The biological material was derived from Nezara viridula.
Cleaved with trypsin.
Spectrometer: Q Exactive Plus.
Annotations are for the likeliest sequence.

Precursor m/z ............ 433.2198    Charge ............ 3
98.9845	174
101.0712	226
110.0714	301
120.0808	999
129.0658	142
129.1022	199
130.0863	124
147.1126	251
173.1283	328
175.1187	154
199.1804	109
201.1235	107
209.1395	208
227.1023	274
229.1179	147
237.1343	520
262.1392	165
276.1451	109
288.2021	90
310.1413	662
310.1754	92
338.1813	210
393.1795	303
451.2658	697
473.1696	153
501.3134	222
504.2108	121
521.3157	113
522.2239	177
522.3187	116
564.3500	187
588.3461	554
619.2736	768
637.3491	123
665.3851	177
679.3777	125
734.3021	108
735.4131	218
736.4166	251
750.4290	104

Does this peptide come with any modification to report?
No, there is none to report.

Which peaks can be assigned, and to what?
147.1126 [y1], 262.1392 [y2], 393.1795 [y3], 522.2239 [y4], 619.2736 [y5], 310.1413 [y5++], 734.3021 [y6], 237.1343 [b2], 338.1813 [b3], 451.2658 [b4], 564.3500 [b5], 679.3777 [b6], 129.1022 [y1-H2O], 130.0863 [y1-NH3], 504.2108 [y4-H2O], 209.1395 [a2], 173.1283 [internal VT-CO], 201.1235 [internal VT], 227.1023 [internal PE], 229.1179 [internal LD], 473.1696 [internal DPEM], 110.0714 [immonium H]

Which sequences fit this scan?
- HVTLLDPEMDK 99%

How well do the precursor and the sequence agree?
That is an error of -0.6 ppm, since the calculated m/z is 433.2201.

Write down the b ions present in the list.
b2, b3, b4, b5 and b6.

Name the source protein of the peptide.
Staphylococcal nuclease domain-containing protein 1 (NEZAVI_LOCUS5186, A0A9P0EE14), residues 830 to 840.